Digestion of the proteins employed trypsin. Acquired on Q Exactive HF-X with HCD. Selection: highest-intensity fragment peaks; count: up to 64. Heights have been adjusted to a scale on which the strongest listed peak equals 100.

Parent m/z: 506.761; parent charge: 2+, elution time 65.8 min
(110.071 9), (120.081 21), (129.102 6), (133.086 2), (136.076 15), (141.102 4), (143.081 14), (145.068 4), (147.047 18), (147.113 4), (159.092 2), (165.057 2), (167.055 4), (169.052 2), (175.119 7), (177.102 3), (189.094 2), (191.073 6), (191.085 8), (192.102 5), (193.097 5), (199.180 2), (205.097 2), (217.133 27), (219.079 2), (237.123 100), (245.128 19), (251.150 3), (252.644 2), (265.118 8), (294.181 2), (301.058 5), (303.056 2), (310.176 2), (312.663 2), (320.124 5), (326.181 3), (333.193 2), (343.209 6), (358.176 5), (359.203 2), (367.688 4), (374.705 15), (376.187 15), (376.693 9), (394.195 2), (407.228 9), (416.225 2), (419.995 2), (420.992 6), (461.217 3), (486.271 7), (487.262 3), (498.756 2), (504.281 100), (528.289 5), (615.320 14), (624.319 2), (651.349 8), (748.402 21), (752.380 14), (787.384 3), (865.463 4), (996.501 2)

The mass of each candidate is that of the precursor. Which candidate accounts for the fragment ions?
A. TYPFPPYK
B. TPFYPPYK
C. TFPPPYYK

The answer is A. Counting the matched b and y ions gives 10 for A, 5 for B and 2 for C.

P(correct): 99%
Interpreted peaks: 120.081 [F immonium]; 129.102 [y1-H2O]; 136.076 [Y immonium]; 147.113 [y1]; 217.133 [int(PF-CO)]; 237.123 [a2]; 245.128 [int(PF)]; 252.644 [y4^2]; 265.118 [b2]; 310.176 [y2]; 326.181 [y5^2]; 358.176 [int(PPY)]; 374.705 [y6^2]; 407.228 [y3]; 486.271 [y4-H2O]; 504.281 [y4]; 651.349 [y5]; 748.402 [y6]